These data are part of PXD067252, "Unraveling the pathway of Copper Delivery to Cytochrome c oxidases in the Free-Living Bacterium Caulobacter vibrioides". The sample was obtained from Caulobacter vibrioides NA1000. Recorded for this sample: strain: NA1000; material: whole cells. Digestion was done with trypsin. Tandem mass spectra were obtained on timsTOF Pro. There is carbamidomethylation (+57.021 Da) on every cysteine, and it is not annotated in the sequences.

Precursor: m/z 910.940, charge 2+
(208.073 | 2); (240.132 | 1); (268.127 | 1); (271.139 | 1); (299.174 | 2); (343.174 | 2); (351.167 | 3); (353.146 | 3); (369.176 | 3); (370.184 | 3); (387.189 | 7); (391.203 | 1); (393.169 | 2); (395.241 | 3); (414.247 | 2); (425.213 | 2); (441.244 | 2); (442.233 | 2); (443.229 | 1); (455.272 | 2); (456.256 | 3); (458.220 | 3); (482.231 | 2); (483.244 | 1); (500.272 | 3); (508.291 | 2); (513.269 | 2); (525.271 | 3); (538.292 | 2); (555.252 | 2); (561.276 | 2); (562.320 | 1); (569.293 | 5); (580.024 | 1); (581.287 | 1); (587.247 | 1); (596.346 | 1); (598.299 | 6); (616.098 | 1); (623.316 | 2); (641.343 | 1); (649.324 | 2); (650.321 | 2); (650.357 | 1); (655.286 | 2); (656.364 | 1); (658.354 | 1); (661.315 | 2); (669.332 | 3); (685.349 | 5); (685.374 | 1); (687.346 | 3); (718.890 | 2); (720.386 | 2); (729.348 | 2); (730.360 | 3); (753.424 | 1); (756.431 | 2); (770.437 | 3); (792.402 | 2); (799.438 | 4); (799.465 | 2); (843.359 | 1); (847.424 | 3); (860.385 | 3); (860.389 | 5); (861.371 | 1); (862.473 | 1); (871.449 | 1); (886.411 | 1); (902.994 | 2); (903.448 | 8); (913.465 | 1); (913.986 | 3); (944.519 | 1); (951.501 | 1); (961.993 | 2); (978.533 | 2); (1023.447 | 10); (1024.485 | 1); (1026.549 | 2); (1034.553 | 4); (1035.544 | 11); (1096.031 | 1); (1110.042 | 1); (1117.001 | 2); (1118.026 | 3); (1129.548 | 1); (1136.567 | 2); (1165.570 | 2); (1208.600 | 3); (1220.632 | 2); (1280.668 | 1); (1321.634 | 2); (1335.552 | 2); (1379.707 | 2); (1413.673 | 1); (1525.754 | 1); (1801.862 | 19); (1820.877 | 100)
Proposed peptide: EKEINAIYMMAHSGAR
Confidence: 90%
Modifications: none | Matched intensity: 43% | Bond coverage: 7 of 15 | Protein match: DNA-directed RNA polymerase subunit beta' (rpoC, Q9AAU1) | Position in protein: 712-727 | Observed mass: 1819.865 Da | Order not shown by the fragments: E1-E3, N5-A6, A11-R16
Assignments:
* 1820.877 = parent+
* 1023.447 = y9+
* 387.189 = b3+
* 598.299 = y6+
* 685.349 = b6+
* 369.176 = b3-H2O+
* 500.272 = b4+
* 860.385 = y8+
* 1321.634 = y12+
* 729.348 = y7+
* 661.315 = y12++
* 1413.673 = b12-H2O+
* 581.287 = y6-NH3+
* 843.359 = y8-NH3+
* 240.132 = b2-H2O+
* 483.244 = b4-NH3+